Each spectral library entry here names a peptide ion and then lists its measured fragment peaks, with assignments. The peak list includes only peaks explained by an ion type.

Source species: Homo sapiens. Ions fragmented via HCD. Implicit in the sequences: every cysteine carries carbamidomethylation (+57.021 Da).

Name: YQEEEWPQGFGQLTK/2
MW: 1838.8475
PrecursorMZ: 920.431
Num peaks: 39
136.08 31 imm(Y)
147.11 4 y1
159.09 4 imm(W)
226.12 3 int. PQ
241.08 6 int. EE-H2O
248.16 5 y2
258.11 5 int. QE
259.09 6 int. EE
275.10 8 b2-NH3
292.13 24 b2
361.25 4 y3
370.12 5 int. EEE-H2O
388.13 7 int. EEE
404.14 3 b3-NH3
421.17 10 b3
489.30 2 y4
516.19 4 int. QEEE
533.19 2 b4-NH3
546.32 11 y5
550.21 6 b4
615.29 5 int. PQGFGQ
661.24 2 b5-H2O
662.23 3 b5-NH3
679.25 6 b5
693.40 4 y6
750.41 17 y7
837.34 4 a6
861.45 4 y8-NH3
865.33 5 b6
878.47 5 y8
957.51 5 y9-H2O
975.53 100 y9
1144.59 3 y10-NH3
1161.61 27 y10
1272.65 3 y11-H2O
1290.65 8 y11
1419.70 8 y12
1530.71 4 y13-H2O
1548.73 16 y13
Confidence: 99%

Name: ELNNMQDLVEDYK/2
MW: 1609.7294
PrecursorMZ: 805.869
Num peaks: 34
101.07 16 imm(Q)
102.05 41 a1
129.10 54 y1-H2O
130.09 15 y1-NH3
136.08 80 imm(Y)
147.11 48 y1
201.12 20 int. DL-CO
215.14 100 a2
225.12 38 b2-H2O
228.14 12 int. LN
229.09 44 int. NN
229.12 18 int. DL
243.13 35 b2
310.18 89 y2
339.16 37 b3-H2O
360.13 16 int. NNM
425.20 70 y3
453.21 35 b4-H2O
454.19 17 b4-NH3
489.17 12 int. NMQD
536.23 18 y4-H2O
554.24 79 y4
584.25 42 b5-H2O
585.24 15 b5-NH3
653.31 48 y5
766.39 47 y6
863.42 12 y7-H2O
881.42 86 y7
991.47 19 y8-H2O
992.45 50 y8-NH3
1009.48 74 y8
1140.51 51 y9
1254.55 45 y10
1368.59 19 y11
Confidence: 99%

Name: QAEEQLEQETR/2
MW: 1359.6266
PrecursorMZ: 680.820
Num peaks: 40
101.07 13 a1
102.06 20 imm(E)
172.11 15 a2
175.12 17 y1
182.09 14 b2-H2O
183.08 13 b2-NH3
200.10 15 b2
240.10 7 int. EQ-H2O
241.08 12 int. EE-H2O
258.11 4 int. EQ
259.09 11 int. EE
276.17 31 y2
311.14 10 b3-H2O
312.12 15 b3-NH3
329.14 10 b3
369.14 10 int. EEQ-H2O
387.15 3 int. EEQ
405.21 16 y3
440.18 7 b4-H2O
441.16 9 b4-NH3
443.22 3 y7-H2O++
458.19 8 b4
516.24 3 y4-NH3
533.27 28 y4
568.23 3 b5-H2O
569.22 9 b5-NH3
644.30 3 y5-H2O
662.31 47 y5
671.82 100 precursor-H2O++
775.40 49 y6
810.37 3 b7-H2O
885.44 2 y7-H2O
886.43 8 y7-NH3
903.45 27 y7
1015.47 3 y8-NH3
1032.50 24 y8
1068.45 3 b9-NH3
1143.53 6 y9-H2O
1161.54 34 y9
1232.57 7 y10
Confidence: 99%

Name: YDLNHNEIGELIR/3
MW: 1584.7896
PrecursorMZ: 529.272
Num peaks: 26
110.07 10 imm(H)
136.08 100 imm(Y)
175.12 23 y1
187.07 5 int. GE
228.13 6 int. LN
251.10 15 a2
271.18 6 y2-NH3
279.10 15 b2
288.20 10 y2
300.16 5 int. EIG
401.29 18 y3
443.69 6 b7++
540.79 18 y9++
587.35 86 y5
589.30 6 y10-NH3++
597.82 6 y10++
645.84 7 y11-NH3++
646.35 7 y11-NH3++ M+1
654.36 11 y11++
703.36 14 y12-NH3++
711.87 28 y12++
757.32 6 b6
829.47 16 y7
869.35 7 b7-NH3
886.37 24 b7
943.52 19 y8
Confidence: 99%